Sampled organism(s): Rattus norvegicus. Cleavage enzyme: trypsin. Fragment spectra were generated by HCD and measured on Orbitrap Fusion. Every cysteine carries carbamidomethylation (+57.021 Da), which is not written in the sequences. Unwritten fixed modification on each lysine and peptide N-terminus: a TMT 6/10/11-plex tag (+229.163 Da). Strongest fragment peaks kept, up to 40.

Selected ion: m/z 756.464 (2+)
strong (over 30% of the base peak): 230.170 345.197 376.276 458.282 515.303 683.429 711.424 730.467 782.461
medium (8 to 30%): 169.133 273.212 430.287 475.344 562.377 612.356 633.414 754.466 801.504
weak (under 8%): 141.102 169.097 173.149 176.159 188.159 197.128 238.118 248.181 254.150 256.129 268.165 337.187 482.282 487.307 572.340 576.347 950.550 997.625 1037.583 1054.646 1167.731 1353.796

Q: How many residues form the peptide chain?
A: Number of residues: 11.

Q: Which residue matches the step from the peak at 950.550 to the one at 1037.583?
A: The gap comes to 87.033. The residue that fits is serine (S), residue mass 87.032.

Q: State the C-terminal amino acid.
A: Lysine [K].

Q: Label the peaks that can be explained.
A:
141.102 → int(AP-CO)
169.097 → int(AP)
169.133 → int(PV-CO)
197.128 → int(PV)
230.170 → whole tag
238.118 → int(PAS-H2O)
254.150 → int(GPV)
256.129 → int(PAS)
268.165 → int(LGP)
345.197 → b1
376.276 → y1
430.287 → a2
458.282 → b2
475.344 → y2
487.307 → a3
515.303 → b3
562.377 → y3
612.356 → b4
633.414 → y4
683.429 → a5
711.424 → b5
730.467 → y5
754.466 → a6
782.461 → b6
801.504 → y6
950.550 → b8
997.625 → y8
1037.583 → b9
1054.646 → y9
1167.731 → y10

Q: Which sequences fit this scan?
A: DLGPVAPASVK
Assignment confidence: 0.99

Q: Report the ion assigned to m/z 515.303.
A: m/z 515.303 = b3; the first 3 residues (DLG), charge 1+.

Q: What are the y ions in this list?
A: y1, y2, y3, y4, y5, y6, y8, y9 and y10.

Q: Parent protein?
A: Microtubule-associated protein 6 (Map6, Q63560), residues 701 to 711.

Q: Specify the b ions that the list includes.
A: b1, b2, b3, b4, b5, b6, b8 and b9.